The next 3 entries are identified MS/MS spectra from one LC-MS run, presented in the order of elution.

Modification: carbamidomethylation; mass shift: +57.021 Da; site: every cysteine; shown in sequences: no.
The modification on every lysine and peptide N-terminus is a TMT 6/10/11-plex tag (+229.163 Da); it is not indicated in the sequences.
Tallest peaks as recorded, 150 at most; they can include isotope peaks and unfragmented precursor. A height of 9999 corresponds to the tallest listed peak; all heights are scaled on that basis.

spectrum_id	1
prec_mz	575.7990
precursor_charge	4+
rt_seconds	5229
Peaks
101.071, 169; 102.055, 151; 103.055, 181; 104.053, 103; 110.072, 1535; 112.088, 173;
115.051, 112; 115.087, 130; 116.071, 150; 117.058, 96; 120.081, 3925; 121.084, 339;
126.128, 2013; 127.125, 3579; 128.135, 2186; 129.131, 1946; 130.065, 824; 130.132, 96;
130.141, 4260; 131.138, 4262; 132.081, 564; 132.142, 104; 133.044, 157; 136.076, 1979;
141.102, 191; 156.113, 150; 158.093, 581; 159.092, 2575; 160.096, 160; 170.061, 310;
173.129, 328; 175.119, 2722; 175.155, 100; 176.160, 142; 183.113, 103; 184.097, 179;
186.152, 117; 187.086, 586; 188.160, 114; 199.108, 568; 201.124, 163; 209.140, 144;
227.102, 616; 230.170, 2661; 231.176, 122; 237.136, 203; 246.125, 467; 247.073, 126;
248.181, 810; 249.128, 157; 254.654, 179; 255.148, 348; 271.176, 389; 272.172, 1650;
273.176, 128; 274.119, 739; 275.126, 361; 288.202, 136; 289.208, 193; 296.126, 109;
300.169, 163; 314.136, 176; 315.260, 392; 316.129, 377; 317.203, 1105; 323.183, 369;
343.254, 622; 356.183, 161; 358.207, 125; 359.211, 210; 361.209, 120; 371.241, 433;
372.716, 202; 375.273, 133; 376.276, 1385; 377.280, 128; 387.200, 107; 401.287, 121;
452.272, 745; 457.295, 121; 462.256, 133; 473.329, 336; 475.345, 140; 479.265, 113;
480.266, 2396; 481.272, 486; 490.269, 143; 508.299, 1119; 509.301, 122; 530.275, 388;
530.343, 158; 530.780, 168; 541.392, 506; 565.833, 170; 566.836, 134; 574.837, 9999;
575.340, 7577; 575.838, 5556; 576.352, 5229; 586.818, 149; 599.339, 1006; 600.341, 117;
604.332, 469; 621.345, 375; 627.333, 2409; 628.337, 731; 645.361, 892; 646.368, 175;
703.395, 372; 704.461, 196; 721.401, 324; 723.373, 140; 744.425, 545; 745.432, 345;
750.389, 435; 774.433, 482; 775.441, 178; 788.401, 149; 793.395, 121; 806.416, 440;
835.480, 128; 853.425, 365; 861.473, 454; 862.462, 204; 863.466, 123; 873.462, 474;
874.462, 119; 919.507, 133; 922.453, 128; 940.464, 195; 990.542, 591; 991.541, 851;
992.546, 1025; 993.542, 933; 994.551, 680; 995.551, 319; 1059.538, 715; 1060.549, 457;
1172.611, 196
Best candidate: SYFPESWLWEVHHVPR at M+2 (0.99)
Formula: C108[13C]4H153N26[15N]O26; Share of listed intensity explained: 54%; Bonds covered: 14 of 15; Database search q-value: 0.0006; Precursor neutral mass: 2299.167 Da (M+2 peak); Order not fixed by the main ion series: P4-E5
Interpreted peaks:
102.06: imm E
110.07: imm H
112.09: imm R-NH3
120.08: imm F
121.08: imm F 13C
126.13: reporter
127.13: reporter
128.14: reporter
129.13: reporter
130.13: reporter
130.14: reporter
131.14: reporter
132.14: reporter 13C
136.08: imm Y
158.09: y1-NH3
159.09: imm W
160.10: imm W 13C
175.12: y1
199.11: int(PE-CO)
209.14: int(VH-CO)
227.10: int(PE)
230.17: whole tag
231.18: whole tag 13C
237.14: int(VH)
246.13: int(SW-CO)
254.65: y4++
255.15: y2-NH3
272.17: y2
273.18: y2 13C
274.12: int(SW)
275.13: int(HH)
289.21: a1
296.13: int(PES-H2O)
300.17: int(WL)
314.14: int(PES)
316.13: int(WE)
317.20: b1
323.18: y5++
371.24: y3
372.72: y6++
387.20: int(SWL)
452.27: a2
462.26: b2-H2O
480.27: b2
481.27: b2 13C
508.30: y4
509.30: y4 13C
530.28: y8++
530.78: y8++ 13C
586.82: y9++
599.34: a3
600.34: a3 13C
627.33: b3
628.34: b3 13C
645.36: y5
646.37: y5 13C
723.37: y11++
744.43: y6
745.43: y6 13C
853.43: b5
873.46: y7
874.46: y7 13C
922.45: b6-H2O
940.46: b6
1059.54: y8
1060.55: y8 13C

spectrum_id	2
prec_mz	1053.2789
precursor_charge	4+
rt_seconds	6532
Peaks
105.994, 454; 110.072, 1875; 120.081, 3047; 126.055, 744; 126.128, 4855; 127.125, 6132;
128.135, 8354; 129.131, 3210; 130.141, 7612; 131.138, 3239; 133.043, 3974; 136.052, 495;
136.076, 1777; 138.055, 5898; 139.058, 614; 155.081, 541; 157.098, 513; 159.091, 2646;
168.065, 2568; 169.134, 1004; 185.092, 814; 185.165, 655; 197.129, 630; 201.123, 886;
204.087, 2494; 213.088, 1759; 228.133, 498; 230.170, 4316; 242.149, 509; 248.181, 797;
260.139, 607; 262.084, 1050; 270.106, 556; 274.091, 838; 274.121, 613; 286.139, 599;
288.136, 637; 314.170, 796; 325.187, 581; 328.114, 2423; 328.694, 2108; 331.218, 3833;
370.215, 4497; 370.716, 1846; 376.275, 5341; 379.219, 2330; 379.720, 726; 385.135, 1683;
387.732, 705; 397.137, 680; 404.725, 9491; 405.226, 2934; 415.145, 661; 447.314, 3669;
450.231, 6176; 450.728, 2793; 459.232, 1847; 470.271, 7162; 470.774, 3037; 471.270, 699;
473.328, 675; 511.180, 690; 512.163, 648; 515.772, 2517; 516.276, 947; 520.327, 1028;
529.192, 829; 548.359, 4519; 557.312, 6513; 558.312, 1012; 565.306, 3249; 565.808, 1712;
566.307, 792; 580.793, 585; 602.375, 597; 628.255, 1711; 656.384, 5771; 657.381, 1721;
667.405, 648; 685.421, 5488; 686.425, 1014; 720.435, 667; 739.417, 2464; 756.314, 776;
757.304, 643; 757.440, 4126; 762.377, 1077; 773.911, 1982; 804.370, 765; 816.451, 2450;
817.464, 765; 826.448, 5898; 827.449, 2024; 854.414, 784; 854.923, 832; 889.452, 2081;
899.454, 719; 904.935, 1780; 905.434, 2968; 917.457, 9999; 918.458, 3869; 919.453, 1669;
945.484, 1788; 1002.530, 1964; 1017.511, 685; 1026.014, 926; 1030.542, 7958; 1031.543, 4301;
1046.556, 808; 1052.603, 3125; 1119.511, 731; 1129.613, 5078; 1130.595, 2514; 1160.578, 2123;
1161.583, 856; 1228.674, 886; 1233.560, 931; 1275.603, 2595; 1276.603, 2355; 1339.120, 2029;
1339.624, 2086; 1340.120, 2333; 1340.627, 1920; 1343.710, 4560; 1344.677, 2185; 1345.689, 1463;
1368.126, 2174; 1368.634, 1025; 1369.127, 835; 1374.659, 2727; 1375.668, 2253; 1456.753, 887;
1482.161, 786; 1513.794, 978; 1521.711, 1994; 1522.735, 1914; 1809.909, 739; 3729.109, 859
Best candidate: TPEVTCLVVDLGP(ox)DDSDVQITWFVDNTEMHTAK at M+3 (0.98)
Formula: C178[13C]8H290N42[15N]2O62S2; Share of listed intensity explained: 56%; Bonds covered: 22 of 32; Precursor neutral mass: 4209.086 Da (M+3 peak); Order not fixed by the main ion series: P2-E3, L11-G12, P13-I20, W22-F23
Interpreted peaks:
110.07: imm H
120.08: imm F
126.13: reporter
127.13: reporter
128.14: reporter
129.13: reporter
130.14: reporter
131.14: reporter
133.04: imm C(cam)
159.09: imm W
201.12: int(VT)
228.13: int(VQ)
230.17: whole tag
242.15: int(QI)
260.14: int(TW-CO)
262.08: int(TC)
274.12: int(CL)
286.14: int(DLG)
288.14: int(TW)
314.17: int(VVD)
331.22: b1
376.28: y1
447.31: y2
548.36: y3
557.31: b3
558.31: b3 13C
580.79: y8++
656.38: b4
667.41: y4-H2O
685.42: y4
686.43: y4 13C
739.42: b5-H2O
757.44: b5
816.45: y5
854.41: y12++
854.92: y12++ 13C
899.45: b6-H2O
904.94: y13++
905.43: y13++ 13C
917.46: b6
918.46: b6 13C
945.48: y6
1030.54: b7
1031.54: b7 13C
1046.56: y7
1129.61: b8
1160.58: y8
1161.58: y8 13C
1228.67: b9
1275.60: y9
1276.60: y9 13C
1339.12: y21-NH3++
1339.62: y21-NH3++ 13C
1340.12: y21-NH3++ 13C2
1340.63: y21-NH3++ 13C3
1343.71: b10
1374.66: y10
1375.67: y10 13C
1513.79: b12

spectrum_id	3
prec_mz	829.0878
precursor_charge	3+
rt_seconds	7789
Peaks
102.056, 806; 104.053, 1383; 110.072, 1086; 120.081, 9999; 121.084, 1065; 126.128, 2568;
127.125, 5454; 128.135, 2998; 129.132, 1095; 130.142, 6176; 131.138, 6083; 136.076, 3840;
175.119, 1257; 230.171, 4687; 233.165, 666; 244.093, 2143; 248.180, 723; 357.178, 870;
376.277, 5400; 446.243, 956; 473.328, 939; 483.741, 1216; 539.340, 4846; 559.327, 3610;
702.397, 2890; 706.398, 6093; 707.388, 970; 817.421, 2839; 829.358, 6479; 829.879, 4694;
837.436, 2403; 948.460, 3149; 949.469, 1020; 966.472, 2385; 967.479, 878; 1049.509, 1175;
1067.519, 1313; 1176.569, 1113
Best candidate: ESIFMETLQDIMDYYK at M+1 (0.98)
Formula: C107[13C]8H176N20[15N]2O34S2; Share of listed intensity explained: 79%; Bonds covered: 12 of 15; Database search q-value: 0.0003; Precursor neutral mass: 2484.242 Da (M+1 peak); Order not fixed by the main ion series: E1-S2, L8-Q9, D10-I11
Interpreted peaks:
102.06: imm E
104.05: imm M
120.08: imm F
121.08: imm F 13C
126.13: reporter
127.13: reporter
128.14: reporter
129.13: reporter
130.14: reporter
131.14: reporter
136.08: imm Y
244.09: int(QD)
357.18: int(LQD)
376.28: y1
446.24: b2
539.34: y2
559.33: b3
702.40: y3
706.40: b4
817.42: y4
837.44: b5
948.46: y5
949.47: y5 13C
966.47: b6
967.48: b6 13C
1049.51: b7-H2O
1067.52: b7
1176.57: y7

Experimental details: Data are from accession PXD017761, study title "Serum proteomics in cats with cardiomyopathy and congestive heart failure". Biological source: Felis catus. The sample: material: serum. The protein sample was treated with trypsin for digestion. The mass spectrometer used for acquisition was Q Exactive.